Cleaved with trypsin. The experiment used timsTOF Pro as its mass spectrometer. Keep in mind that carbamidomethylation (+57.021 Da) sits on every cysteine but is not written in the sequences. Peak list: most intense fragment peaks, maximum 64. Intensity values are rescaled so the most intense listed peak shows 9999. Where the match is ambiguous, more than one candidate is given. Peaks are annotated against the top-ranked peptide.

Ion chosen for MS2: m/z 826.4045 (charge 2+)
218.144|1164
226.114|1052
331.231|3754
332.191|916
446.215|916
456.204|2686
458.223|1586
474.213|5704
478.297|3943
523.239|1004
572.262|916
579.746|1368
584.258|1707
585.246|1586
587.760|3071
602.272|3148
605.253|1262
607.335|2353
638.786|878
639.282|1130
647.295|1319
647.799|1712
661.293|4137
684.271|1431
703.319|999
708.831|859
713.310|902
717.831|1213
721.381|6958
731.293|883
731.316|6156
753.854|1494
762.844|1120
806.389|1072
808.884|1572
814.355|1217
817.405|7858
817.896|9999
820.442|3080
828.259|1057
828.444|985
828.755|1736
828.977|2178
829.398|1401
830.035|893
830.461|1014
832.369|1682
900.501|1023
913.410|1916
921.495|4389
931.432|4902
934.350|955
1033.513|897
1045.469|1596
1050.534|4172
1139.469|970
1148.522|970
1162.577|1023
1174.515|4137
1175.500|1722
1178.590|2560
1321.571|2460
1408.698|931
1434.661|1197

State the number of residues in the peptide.
Number of residues: 14.

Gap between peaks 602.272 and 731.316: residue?
The distance between the peaks is 129.044, which fits the residue mass of glutamate (E), 129.043.

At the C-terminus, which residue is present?
K = lysine.

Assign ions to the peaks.
y(2) +AK 218.144
y(3) +L 331.231
y(4) +F 478.297
y(5) +E 607.335
y(6) +N 721.381
y(7) +V 820.442
y(8) +T 921.495
y(9) +E 1050.534
y(10) +Q 1178.590
y(12) +TE 1408.698
b(4) 474.213
b(5) +Q 602.272
b(6) +E 731.316
b(7) +T 832.369
b(8) +V 931.432
b(9) +N 1045.469
b(9) 2+ 523.239
b(10) +E 1174.515
b(10) 2+ 587.760
b(11) +F 1321.571
b(11) 2+ 661.293
b(12) +L 1434.661
b(12) 2+ 717.831
y(9)-NH3 1033.513
y(13)-NH3 2+ 753.854
b(2)-H2O 226.114
b(4)-H2O 456.204
b(5)-H2O 584.258
b(5)-NH3 585.246
b(6)-H2O 713.310
b(7)-H2O 814.355
b(8)-H2O 913.410
b(12)-H2O 2+ 708.831
a(6) 703.319
parent-H2O 2+ 817.405
parent-NH3 2+ 817.896
int FLA 332.191
int QETV 458.223

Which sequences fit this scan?
* KDTEQETVNEFLAK (very strong)

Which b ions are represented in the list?
b4, b5, b6, b7, b8, b9, b10, b11 and b12.

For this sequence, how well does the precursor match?
That is an error of -9.5 ppm, since the calculated m/z is 826.4123.